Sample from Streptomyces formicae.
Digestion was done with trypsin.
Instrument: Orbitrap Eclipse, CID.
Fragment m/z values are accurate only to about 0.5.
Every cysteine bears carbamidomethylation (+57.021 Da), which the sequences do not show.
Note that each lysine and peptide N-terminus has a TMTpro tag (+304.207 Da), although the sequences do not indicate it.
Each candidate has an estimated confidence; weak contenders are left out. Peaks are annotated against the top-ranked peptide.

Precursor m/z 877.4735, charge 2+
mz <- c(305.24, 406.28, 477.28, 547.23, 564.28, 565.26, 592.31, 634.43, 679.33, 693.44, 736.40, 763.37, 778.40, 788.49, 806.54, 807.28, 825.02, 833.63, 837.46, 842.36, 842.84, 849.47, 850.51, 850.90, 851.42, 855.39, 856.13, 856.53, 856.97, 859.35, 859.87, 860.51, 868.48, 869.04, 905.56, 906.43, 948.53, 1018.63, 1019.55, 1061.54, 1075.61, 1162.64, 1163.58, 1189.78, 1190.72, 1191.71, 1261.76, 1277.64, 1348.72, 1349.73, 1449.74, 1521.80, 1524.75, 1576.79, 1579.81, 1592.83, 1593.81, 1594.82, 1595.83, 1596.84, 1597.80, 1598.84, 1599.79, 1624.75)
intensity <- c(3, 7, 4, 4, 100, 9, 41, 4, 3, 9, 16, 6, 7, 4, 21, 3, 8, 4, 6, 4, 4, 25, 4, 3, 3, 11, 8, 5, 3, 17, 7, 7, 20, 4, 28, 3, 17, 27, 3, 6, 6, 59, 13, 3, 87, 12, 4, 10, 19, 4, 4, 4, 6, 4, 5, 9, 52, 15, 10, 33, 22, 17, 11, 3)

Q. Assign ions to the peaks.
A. 564.28: y_5, 679.33: y_6 +D, 736.40: y_7 +G, 849.47: y_8 +I, 948.53: y_9 +V, 1061.54: y_10 +I, 1162.64: y_11 +T, 1277.64: y_12 +D, 1348.72: y_13 +A, 406.28: b_1 +T, 477.28: b_2 +A, 592.31: b_3 +D, 693.44: b_4 +T, 806.54: b_5 +I, 905.56: b_6 +V, 1018.63: b_7 +I, 1075.61: b_8 +G, 1190.72: b_9 +D, 1261.76: b_10 +A, 1579.81: b_13 +GNF, 305.24: y_2-NH3, 547.23: y_5-NH3, 788.49: b_5-H2O, 778.40: a_5, 868.48: precursor-H2O++, 565.26: y_5 M+1, 850.51: y_8 M+1, 906.43: b_6 M+1, 1019.55: b_7 M+1, 1163.58: y_11 M+1, 1191.71: b_9 M+1, 1349.73: y_13 M+1

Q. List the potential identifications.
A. {"TADTIVIGDAGNFR": "secure"}

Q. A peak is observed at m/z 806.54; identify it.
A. The annotation at m/z 806.54 is b_5, which stands for the first 5 residues (TADTI), charge 1+.

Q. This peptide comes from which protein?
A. Catalyzes the cleavage of p-aminobenzoyl-glutamate to p-aminobenzoate and glutamate, subunit A (KY5_0868, A0A291Q315), residues 175 to 188.

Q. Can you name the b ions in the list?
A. b1, b2, b3, b4, b5, b6, b7, b8, b9, b10 and b13.

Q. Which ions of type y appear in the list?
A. y5, y6, y7, y8, y9, y10, y11, y12 and y13.